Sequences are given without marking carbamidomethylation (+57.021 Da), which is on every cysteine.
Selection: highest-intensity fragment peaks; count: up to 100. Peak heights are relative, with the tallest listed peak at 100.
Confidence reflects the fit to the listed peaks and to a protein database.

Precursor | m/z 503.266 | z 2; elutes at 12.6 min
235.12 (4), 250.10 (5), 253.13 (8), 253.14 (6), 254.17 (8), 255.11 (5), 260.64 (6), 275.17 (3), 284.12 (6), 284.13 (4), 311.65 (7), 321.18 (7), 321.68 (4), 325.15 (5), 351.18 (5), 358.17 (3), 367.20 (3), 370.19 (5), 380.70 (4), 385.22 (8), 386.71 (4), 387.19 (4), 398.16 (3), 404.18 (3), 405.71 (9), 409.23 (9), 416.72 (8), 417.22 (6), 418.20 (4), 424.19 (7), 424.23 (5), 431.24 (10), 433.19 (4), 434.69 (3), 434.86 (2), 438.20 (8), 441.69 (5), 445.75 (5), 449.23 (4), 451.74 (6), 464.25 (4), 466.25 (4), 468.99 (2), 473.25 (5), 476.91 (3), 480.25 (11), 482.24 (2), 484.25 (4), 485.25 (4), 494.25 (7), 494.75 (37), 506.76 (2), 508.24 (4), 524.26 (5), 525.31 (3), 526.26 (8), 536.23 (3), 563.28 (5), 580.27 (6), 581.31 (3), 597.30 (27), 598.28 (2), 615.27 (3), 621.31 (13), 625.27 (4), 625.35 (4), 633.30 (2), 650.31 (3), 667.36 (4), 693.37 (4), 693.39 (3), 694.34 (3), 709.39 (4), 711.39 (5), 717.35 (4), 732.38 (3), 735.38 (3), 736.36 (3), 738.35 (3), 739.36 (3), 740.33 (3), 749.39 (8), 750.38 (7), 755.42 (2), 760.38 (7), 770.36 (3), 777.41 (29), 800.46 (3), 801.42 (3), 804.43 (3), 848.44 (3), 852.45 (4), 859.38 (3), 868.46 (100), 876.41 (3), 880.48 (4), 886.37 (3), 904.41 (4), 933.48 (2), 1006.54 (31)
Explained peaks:
mz,ion
253.13,y_2 +PH
409.23,y_3 +R
524.26,y_4 +D
621.31,y_5 +P
777.41,y_6 +R
385.22,b_3 +LDR
597.30,b_5 +PD
235.12,y_2-H2O
760.38,y_6-NH3
380.70,y_6-NH3++
438.20,y_7-NH3++
367.20,b_3-H2O
580.27,b_5-NH3
735.38,b_6-H2O
416.72,b_7-H2O++
417.22,b_7-NH3++
494.75,parent-NH3++
Best match: LDRPDRPH, very high
PTMs: none
Molecular formula: C42H68N16O13
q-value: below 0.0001
Protein's organism: Caulobacter vibrioides
Observed mass: 1004.517 Da

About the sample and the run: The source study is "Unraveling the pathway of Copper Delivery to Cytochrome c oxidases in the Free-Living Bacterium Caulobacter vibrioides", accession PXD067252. Sample source (organism): Caulobacter vibrioides NA1000. Experimental condition: strain: NA1000; material: whole cells. Peptides were produced with trypsin as the protease. For these measurements the instrument was timsTOF Pro.